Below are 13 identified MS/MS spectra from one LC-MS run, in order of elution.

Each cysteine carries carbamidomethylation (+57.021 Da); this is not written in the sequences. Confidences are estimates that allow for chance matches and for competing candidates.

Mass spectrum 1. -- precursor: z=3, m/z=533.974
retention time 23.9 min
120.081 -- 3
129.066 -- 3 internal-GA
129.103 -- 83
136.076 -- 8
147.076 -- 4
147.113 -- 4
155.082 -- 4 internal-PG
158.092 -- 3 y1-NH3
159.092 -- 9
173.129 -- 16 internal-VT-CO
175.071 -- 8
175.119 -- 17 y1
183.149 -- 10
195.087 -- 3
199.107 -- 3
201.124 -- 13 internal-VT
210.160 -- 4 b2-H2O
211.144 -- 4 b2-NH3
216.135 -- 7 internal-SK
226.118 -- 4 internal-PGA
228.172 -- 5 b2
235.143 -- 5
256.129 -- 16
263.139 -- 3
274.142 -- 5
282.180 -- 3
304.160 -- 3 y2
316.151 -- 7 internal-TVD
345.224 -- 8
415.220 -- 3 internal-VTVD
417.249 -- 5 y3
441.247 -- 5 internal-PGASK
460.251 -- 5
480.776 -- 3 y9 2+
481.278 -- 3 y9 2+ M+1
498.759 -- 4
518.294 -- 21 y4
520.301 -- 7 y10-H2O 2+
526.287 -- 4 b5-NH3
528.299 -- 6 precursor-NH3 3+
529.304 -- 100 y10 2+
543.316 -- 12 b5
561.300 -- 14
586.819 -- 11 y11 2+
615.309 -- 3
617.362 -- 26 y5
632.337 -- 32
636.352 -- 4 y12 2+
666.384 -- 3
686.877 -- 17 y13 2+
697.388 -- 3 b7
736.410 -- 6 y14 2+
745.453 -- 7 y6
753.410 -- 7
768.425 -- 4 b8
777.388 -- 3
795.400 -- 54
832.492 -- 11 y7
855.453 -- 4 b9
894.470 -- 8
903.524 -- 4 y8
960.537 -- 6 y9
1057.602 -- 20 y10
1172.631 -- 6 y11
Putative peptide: KVTVDPGASKVTIER
Est. probability: 0.99
Modifications: none
Bonds covered: 14 of 14
Precursor neutral mass: 1598.900 Da
Residues the ladder does not order: none
Probable co-eluting peptide: SSVYATDVAR, charge 2, m/z 534.77; its peaks: b2 175.071, b3 274.142, y3 345.224, y4 460.251, y5 561.300, y6 632.337, y7 795.400, y8 894.470

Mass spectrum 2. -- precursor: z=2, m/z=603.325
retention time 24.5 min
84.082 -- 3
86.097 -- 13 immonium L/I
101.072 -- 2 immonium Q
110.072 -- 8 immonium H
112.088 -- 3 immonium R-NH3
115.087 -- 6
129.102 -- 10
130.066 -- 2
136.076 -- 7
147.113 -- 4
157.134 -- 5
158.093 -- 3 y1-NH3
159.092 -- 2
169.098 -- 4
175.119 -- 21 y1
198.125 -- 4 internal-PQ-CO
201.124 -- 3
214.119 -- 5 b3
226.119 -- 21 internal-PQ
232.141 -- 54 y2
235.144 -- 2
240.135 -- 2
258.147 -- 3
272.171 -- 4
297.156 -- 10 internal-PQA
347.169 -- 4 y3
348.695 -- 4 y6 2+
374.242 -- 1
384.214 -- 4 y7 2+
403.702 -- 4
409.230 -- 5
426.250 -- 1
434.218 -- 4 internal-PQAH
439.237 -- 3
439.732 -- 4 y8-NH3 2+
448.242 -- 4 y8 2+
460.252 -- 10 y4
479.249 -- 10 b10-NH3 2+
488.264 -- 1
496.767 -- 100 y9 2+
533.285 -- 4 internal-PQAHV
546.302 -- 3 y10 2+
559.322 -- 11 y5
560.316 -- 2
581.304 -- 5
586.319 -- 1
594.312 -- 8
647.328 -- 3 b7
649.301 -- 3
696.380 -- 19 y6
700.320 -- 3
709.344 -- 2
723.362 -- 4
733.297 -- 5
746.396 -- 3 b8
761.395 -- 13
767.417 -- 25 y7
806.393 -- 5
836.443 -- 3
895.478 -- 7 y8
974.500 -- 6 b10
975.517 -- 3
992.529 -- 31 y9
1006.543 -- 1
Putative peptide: GGVPQAHVLDGR
Est. probability: 0.99
Modifications: none
Bonds covered: 10 of 11
Precursor neutral mass: 1204.635 Da
Residues the ladder does not order: none

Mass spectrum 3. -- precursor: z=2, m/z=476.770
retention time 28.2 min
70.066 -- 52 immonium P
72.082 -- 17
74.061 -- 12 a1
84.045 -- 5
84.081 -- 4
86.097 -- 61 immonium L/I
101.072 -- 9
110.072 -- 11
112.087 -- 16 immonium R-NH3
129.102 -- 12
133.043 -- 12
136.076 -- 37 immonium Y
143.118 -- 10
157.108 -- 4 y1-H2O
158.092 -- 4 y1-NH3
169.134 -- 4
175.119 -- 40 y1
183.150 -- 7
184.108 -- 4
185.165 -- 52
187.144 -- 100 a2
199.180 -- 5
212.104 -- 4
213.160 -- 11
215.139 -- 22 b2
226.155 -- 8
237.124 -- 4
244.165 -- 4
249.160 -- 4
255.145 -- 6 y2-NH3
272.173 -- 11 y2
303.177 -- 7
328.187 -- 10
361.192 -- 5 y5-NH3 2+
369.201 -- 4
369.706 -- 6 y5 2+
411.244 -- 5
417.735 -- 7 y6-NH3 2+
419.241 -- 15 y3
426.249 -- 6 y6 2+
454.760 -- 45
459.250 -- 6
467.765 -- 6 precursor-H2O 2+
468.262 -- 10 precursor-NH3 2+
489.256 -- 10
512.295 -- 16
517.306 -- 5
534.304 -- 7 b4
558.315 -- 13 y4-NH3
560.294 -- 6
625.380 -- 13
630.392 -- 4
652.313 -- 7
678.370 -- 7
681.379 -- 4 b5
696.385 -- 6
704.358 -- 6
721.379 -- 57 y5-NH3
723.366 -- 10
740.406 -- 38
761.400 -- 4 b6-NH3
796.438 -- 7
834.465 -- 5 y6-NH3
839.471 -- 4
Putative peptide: TLYRFPR
Est. probability: 0.99
Modifications: none
Bonds covered: 5 of 6
Precursor neutral mass: 951.525 Da
Residues the ladder does not order: Y3-R4

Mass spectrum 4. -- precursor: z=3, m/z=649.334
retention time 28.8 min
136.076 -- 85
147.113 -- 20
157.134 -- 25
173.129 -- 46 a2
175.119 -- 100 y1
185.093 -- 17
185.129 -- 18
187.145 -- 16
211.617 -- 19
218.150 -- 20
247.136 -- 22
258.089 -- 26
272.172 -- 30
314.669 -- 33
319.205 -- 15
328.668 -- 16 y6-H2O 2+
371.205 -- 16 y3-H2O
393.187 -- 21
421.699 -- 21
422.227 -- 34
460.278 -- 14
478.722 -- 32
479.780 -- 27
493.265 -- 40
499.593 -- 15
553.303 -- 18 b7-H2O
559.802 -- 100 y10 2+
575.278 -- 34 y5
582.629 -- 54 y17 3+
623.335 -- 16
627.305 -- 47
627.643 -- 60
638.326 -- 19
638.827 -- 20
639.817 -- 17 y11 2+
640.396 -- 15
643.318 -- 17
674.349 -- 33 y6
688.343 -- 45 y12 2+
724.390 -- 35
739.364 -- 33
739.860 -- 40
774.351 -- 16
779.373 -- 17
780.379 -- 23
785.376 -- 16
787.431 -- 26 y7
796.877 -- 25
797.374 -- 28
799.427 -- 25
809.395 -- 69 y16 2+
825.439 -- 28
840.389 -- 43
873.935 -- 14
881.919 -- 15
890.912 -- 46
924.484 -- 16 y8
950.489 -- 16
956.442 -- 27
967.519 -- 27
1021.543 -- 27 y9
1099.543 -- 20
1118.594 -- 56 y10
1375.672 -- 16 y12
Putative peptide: SLKGGGAPCPPHLVGEVDR
Est. probability: 0.99
Modifications: only the fixed ones
Bonds covered: 11 of 18
Precursor neutral mass: 1944.980 Da
Residues the ladder does not order: S1-L2, G4-A7, G15-D18

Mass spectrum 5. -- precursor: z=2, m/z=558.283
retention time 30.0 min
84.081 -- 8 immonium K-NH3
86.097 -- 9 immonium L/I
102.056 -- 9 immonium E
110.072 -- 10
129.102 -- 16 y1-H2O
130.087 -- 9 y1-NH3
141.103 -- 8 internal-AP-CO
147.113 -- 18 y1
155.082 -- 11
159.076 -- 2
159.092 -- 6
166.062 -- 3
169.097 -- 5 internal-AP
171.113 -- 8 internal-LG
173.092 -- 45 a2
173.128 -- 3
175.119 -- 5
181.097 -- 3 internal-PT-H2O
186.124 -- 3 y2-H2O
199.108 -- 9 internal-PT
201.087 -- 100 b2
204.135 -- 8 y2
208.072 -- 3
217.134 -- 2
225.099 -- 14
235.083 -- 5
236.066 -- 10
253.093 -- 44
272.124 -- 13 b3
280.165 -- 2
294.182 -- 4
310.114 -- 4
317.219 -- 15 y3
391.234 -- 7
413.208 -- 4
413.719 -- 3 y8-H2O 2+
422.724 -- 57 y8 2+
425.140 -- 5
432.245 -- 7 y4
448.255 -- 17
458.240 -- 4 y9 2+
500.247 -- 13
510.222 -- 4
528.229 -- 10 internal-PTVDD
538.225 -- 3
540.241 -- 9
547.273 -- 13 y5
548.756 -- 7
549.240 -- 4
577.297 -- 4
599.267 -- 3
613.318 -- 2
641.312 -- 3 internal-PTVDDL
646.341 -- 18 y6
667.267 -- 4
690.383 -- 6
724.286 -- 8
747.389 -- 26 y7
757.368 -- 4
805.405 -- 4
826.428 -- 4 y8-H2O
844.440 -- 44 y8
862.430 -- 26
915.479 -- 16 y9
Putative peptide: AEAPTVDDLGK
Est. probability: 0.99
Modifications: none
Bonds covered: 9 of 10
Precursor neutral mass: 1114.551 Da
Residues the ladder does not order: A1-E2

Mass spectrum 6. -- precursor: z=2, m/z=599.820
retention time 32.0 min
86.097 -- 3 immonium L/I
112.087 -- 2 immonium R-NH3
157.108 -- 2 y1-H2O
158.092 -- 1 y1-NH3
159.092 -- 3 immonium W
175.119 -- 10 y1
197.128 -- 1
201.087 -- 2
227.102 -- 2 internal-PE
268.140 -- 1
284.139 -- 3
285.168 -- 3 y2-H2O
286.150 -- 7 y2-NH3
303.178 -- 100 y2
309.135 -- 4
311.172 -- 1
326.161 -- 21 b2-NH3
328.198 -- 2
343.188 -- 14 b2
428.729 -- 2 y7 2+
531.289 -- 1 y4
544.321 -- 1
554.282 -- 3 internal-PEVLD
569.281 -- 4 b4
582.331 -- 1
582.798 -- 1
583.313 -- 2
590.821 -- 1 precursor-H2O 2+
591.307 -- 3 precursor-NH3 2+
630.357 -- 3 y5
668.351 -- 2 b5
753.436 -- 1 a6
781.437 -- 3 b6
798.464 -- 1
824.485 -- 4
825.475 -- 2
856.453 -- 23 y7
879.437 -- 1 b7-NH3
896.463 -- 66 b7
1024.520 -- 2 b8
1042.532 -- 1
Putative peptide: WRPEVLDQR
Est. probability: 0.99
Modifications: none
Bonds covered: 6 of 8
Precursor neutral mass: 1197.625 Da
Residues the ladder does not order: W1-R2, P3-E4

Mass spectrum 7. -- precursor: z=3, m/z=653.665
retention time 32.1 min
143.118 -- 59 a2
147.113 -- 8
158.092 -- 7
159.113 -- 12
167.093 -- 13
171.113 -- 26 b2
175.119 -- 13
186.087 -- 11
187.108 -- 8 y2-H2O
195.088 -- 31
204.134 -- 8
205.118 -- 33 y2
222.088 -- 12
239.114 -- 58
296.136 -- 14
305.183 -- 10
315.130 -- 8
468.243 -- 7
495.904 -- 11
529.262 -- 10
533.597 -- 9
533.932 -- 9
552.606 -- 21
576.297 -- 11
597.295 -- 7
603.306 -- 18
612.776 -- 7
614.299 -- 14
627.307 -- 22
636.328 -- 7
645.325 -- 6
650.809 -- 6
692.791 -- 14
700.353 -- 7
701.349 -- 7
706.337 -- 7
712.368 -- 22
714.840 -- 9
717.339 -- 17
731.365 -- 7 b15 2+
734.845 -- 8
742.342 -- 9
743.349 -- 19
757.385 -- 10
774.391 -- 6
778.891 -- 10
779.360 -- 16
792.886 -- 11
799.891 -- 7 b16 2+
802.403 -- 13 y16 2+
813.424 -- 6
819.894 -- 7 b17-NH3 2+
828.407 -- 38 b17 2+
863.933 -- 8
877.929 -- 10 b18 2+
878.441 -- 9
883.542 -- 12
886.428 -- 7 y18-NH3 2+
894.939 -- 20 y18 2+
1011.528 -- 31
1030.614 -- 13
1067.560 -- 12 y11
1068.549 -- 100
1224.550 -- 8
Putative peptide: AVGQGHNDLGGLARDHGVSV
Est. probability: 0.90
Modifications: none
Bonds covered: 7 of 19
Precursor neutral mass: 1957.973 Da
Residues the ladder does not order: A1-V2, G3-Q4, G5-L9, G10-D15, S19-V20

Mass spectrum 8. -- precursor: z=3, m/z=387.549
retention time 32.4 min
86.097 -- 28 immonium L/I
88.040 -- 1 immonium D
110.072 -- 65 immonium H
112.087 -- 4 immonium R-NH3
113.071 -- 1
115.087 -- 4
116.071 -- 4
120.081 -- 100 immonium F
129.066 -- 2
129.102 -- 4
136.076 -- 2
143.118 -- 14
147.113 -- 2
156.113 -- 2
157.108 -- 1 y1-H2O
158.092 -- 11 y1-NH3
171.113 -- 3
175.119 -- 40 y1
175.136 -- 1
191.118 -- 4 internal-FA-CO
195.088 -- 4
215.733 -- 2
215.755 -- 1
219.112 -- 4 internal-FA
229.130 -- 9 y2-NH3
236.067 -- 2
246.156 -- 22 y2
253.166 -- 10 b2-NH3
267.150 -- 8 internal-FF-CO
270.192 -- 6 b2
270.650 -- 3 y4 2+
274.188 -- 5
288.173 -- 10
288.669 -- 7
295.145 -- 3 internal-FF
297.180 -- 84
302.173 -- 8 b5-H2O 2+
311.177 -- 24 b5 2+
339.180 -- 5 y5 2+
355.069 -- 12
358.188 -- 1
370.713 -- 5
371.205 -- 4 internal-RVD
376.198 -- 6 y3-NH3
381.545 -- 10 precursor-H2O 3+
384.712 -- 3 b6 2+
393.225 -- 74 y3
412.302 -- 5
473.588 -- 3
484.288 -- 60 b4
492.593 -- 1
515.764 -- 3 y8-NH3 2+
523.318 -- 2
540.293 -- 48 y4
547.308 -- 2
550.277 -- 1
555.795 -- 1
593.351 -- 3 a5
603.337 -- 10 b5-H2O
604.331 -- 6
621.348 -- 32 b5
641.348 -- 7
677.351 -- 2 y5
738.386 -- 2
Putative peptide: LRVDHFFAR
Est. probability: 0.99
Modifications: none
Bonds covered: 6 of 8
Precursor neutral mass: 1159.625 Da
Residues the ladder does not order: L1-R2, V3-D4

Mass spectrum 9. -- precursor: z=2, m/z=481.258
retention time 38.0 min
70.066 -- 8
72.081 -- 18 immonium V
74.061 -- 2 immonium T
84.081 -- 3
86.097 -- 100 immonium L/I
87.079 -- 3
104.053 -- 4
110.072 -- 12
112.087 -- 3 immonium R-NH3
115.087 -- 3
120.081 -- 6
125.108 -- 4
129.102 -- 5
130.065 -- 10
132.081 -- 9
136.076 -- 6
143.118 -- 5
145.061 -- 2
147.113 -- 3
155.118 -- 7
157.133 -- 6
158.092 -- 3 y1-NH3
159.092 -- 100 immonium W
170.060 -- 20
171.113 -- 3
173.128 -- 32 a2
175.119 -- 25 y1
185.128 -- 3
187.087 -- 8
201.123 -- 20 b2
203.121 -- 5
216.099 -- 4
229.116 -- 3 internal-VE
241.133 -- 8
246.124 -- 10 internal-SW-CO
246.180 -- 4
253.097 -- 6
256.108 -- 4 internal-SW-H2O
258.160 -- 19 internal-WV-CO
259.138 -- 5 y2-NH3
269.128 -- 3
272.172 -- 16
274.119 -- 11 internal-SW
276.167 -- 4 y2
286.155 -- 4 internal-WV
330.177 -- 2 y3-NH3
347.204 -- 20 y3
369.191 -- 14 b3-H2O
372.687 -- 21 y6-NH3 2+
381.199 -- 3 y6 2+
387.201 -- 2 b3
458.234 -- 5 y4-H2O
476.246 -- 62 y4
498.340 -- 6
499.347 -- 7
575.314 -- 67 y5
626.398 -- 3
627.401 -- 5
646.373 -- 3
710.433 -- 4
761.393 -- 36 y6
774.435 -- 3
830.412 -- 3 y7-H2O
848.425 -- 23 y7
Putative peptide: LSWVEATR
Est. probability: 0.99
Modifications: none
Bonds covered: 7 of 7
Precursor neutral mass: 960.501 Da
Residues the ladder does not order: none

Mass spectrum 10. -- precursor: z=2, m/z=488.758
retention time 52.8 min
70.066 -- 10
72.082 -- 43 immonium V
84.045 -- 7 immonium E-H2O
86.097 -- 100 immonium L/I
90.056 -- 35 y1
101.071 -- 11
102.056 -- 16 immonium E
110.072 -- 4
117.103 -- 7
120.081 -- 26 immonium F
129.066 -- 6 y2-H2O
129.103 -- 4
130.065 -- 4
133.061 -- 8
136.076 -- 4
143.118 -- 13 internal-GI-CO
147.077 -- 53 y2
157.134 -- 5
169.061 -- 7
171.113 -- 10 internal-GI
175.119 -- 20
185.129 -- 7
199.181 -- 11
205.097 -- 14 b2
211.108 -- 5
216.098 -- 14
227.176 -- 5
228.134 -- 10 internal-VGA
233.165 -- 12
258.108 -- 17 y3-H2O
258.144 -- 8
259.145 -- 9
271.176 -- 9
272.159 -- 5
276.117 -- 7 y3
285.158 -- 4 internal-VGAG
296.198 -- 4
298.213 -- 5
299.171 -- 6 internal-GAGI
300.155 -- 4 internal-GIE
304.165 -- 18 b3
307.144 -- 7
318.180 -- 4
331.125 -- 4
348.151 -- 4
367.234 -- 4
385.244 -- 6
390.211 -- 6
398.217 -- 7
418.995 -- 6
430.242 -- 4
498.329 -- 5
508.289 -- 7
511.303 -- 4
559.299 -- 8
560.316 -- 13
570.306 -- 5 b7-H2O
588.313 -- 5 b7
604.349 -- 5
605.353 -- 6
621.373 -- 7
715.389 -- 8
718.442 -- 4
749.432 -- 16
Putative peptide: FGVVGAGIEGA
Est. probability: 0.99
Modifications: none
Bonds covered: 6 of 10
Precursor neutral mass: 975.501 Da
Residues the ladder does not order: F1-G2, V4-G7
Probable co-eluting peptide: FIHIPIALAVSQR, charge 3, m/z 488.96; its peaks: y1 175.119, y3 390.211, b3 398.217, b4 511.303, y5 560.316

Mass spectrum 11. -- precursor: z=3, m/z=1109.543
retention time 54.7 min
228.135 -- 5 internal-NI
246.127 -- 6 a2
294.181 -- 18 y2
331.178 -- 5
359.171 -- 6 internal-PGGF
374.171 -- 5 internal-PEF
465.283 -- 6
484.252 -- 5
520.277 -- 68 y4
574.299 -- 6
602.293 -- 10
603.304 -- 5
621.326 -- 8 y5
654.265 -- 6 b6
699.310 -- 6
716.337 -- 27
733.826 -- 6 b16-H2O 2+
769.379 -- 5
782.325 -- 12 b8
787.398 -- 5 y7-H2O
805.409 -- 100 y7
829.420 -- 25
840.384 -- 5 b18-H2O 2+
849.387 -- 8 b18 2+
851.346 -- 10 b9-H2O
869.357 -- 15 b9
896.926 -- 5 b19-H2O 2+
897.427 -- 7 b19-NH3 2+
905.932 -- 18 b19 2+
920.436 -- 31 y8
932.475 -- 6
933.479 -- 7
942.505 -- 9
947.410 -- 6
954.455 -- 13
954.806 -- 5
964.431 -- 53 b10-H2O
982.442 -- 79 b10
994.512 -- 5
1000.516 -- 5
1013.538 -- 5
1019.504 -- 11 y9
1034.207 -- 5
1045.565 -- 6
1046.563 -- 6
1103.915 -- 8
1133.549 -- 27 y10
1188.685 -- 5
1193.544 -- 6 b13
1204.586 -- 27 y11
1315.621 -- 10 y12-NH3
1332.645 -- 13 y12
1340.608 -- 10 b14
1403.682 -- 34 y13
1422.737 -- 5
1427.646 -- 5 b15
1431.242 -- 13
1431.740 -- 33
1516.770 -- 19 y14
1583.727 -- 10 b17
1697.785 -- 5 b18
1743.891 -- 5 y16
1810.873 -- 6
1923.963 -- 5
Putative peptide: CIGADHGASIPGGFSGVNIIAQANVDPSTPEFK
Est. probability: 0.99
Modifications: only the fixed ones
Bonds covered: 20 of 32
Precursor neutral mass: 3325.607 Da
Residues the ladder does not order: C1-H6, G7-A8, P11-G13, G16-V17, P27-S28, P30-E31, F32-K33

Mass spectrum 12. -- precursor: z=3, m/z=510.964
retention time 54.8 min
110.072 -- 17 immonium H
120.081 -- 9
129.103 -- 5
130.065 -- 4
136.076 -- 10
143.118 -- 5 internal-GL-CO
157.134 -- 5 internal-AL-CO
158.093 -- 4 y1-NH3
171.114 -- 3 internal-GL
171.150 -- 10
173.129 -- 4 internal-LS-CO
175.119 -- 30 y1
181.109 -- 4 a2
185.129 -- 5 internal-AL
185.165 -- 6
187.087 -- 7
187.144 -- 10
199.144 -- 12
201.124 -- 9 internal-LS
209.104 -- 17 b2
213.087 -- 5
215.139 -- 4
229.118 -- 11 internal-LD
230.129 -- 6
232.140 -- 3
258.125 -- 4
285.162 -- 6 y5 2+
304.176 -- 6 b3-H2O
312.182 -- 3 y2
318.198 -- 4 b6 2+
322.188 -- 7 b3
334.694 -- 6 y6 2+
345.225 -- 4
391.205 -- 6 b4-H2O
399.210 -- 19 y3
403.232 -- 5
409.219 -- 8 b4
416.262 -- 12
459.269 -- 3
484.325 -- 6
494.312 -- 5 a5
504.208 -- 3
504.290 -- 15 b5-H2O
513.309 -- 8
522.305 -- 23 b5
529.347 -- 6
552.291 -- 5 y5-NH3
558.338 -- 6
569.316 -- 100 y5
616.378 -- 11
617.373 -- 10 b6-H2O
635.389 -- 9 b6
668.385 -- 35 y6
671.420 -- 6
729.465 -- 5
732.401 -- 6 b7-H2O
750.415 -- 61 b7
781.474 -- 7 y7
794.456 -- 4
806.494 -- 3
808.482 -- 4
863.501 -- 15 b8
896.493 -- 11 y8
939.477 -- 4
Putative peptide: HALSLLDLVGLSHR
Est. probability: 0.99
Modifications: none
Bonds covered: 11 of 13
Precursor neutral mass: 1529.870 Da
Residues the ladder does not order: H1-A2, G10-L11

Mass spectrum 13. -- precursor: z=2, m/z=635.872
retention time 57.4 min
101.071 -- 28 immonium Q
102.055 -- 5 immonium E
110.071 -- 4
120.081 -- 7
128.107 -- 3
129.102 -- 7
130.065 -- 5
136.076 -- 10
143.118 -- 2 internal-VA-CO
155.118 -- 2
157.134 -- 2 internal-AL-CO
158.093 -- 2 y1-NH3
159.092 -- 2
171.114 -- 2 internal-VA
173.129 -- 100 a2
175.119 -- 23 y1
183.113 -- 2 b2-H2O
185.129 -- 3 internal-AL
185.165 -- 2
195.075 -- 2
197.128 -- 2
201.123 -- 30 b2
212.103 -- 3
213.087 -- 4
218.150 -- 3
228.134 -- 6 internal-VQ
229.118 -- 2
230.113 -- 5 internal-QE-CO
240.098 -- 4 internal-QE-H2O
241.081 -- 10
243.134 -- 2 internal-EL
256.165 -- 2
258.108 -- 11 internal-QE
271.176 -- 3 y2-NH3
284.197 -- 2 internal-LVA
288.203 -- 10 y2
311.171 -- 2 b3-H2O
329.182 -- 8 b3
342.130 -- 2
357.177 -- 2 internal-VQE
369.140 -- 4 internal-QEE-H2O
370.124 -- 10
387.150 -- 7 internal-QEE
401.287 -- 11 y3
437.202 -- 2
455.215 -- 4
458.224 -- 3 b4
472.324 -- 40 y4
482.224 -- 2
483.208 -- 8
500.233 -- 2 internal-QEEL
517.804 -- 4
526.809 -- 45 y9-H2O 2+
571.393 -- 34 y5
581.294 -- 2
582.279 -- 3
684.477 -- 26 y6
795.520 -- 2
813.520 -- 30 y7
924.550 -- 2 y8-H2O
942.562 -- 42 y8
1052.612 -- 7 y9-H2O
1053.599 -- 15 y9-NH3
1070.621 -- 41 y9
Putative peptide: TVQEELVALLR
Est. probability: 0.99
Modifications: none
Bonds covered: 9 of 10
Precursor neutral mass: 1269.729 Da
Residues the ladder does not order: T1-V2

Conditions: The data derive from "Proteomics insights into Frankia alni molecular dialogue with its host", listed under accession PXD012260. The sample under study is from Frankia alni ACN14a. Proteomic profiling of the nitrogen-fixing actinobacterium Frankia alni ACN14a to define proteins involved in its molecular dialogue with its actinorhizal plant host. The sample: strain: ACN14a. Cleaved with trypsin. The spectra were recorded on Q Exactive.